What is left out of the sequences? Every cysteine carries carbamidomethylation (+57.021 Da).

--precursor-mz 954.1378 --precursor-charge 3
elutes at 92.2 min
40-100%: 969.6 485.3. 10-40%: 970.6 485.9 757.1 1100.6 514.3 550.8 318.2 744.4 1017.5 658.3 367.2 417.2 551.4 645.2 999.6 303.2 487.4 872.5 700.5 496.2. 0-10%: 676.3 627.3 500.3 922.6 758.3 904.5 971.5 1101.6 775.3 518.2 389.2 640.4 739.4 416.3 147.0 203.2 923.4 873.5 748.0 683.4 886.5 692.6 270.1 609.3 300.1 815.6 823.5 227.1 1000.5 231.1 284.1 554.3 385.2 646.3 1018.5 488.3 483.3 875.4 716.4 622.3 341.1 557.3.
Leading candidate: TTDVTGTVELPEGTEMVMPGDNVALGVK, 0.99
Modified residues: none
Molecular formula: C121H202N30O45S2
Error: +1.2 ppm
Share of listed intensity explained: 67%
Cleavages seen: 17 of 27
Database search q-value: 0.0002
Source protein: Elongation factor Tu (tuf, A0A147J9N6)
Stretches of unproven order: G6-T7, P11-V17, N22-V23, G26-V27
Peak annotations: 147.0 -> y1+ +K; 303.2 -> y3+ +GV; 416.3 -> y4+ +L; 487.4 -> y5+ +A; 700.5 -> y7+ +NV; 815.6 -> y8+ +D; 872.5 -> y9+ +G; 969.6 -> y10+ +P; 485.3 -> y10++; 1100.6 -> y11+ +M; 550.8 -> y11++; 922.6 -> y18++; 203.2 -> b2+ +TT; 318.2 -> b3+ +D; 417.2 -> b4+ +V; 518.2 -> b5+ +T; 676.3 -> b7+ +GT; 775.3 -> b8+ +V; 904.5 -> b9+ +E; 1017.5 -> b10+ +L; 300.1 -> b3-H2O+; 500.3 -> b5-H2O+; 557.3 -> b6-H2O+; 658.3 -> b7-H2O+; 886.5 -> b9-H2O+; 999.6 -> b10-H2O+; 757.1 -> b15-H2O++; 389.2 -> a4+; 873.5 -> y9+ isotope; 970.6 -> y10+ isotope; 1000.5 -> b10-H2O+ isotope; 1018.5 -> b10+ isotope; 1101.6 -> y11+ isotope

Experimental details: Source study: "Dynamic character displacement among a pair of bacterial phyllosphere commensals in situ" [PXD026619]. The study's record names Rhizobium sp. Leaf68 and Sphingomonas sp. Leaf257. The peptides result from digestion with trypsin. Mass spectrometer Orbitrap Fusion, fragmentation HCD. Expect fragment mass errors of up to 0.5 m/z.